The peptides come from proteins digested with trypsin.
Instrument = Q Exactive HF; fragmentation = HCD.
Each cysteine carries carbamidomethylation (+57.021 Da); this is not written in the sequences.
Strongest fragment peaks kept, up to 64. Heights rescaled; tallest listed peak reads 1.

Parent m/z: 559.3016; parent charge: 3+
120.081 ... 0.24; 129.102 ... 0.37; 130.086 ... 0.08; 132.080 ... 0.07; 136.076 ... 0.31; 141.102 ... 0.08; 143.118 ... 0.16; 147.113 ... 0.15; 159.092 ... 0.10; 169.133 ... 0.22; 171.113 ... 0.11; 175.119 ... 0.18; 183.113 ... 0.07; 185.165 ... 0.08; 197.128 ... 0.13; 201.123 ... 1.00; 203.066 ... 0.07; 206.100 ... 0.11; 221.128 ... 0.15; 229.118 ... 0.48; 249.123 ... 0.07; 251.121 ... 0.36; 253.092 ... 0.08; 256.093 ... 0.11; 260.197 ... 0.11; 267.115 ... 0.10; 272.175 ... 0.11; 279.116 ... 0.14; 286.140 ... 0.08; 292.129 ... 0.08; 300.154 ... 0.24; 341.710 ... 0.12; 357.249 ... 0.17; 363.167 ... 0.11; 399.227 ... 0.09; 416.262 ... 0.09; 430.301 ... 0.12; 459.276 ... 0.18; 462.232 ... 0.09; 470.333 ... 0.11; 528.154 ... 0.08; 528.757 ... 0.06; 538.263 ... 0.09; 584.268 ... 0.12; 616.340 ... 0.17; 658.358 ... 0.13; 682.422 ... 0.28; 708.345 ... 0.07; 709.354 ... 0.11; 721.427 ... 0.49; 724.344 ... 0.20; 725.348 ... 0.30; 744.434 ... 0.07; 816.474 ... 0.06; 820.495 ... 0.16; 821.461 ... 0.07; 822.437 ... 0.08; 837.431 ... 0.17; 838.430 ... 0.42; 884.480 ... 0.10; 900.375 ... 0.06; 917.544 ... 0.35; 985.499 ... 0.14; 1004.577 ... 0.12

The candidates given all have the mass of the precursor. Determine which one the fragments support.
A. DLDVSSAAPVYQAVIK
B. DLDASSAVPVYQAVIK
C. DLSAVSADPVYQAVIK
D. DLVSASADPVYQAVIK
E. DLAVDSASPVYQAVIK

E fits best. b and y ions matched: 8 for A, 8 for B, 8 for C, 8 for D and 11 for E.

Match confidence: high, 99%
Ions assigned: y1-H2O (129.102) | y1-NH3 (130.086) | imm Y (136.076) | y1 (147.113) | a2 (201.123) | b2 (229.118) | y2 (260.197) | int. AVD (286.140) | b3 (300.154) | int. YQA (363.167) | b4 (399.227) | y4 (430.301) | y8++ (459.276) | int. VYQA (462.232) | int. PVYQAV (658.358) | y6 (721.427) | y7 (820.495) | y8 (917.544) | y9 (1004.577)